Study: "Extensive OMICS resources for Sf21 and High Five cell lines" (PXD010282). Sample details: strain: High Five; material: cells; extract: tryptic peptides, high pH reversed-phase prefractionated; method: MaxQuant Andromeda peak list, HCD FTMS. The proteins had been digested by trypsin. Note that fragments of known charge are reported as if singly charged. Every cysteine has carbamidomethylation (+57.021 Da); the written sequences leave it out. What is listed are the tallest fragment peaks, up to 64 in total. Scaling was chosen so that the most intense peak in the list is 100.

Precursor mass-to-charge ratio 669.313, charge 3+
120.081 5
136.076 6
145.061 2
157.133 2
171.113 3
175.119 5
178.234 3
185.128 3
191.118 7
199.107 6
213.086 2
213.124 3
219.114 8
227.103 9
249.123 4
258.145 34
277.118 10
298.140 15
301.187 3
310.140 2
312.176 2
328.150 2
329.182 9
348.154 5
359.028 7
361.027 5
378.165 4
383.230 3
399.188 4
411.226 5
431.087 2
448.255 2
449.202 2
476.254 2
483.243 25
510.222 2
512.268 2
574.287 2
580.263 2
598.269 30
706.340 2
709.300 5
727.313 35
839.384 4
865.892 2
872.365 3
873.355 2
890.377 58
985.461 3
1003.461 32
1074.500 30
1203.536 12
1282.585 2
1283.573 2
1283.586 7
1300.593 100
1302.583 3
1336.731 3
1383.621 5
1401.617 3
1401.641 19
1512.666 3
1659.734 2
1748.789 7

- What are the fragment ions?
  y1 175.119
y2 312.176
y4 483.243
y5 598.269
y6 727.313
y7 890.377
y9 1074.500
y10 1203.536
y11 1300.593
y12 1401.641
y14^2 839.384
y15 1748.789
b2 145.061
b3 258.145
b4 329.182
b5 476.254
b7 706.340
y6-H2O 709.300
y7-H2O 872.365
y7-NH3 873.355
y11-H2O 1282.585
y11-NH3 1283.573
y12-H2O 1383.621
y13-H2O 1512.666
y14-H2O 1659.734
y15-H2O^2 865.892
b10-H2O 985.461
a4 301.187
a5 448.255
precursor^2 1003.461
int. LA-CO 157.133
int. GL 171.113
int. LA 185.128
int. AF-CO 191.118
int. TP 199.107
int. AF 219.114
int. PE 227.103
int. FE-CO 249.123
int. FE 277.118
int. PEA 298.140
int. ETP-H2O 310.140
int. ETP 328.150
int. AFE 348.154
int. FET 378.165
int. TPEA 399.188
int. PEAL 411.226
int. AFET 449.202
int. PEALY 574.287
imm(F) 120.081
imm(Y) 136.076

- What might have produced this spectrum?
  #1 SGLAFETPEALYEN(+0.98)GNHR (secure)

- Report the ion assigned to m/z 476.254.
  m/z 476.254 = b5; the first 5 residues (SGLAF), charge 1+.

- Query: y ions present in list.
  y1, y2, y4, y5, y6, y7, y9, y10, y11, y12, y14 and y15.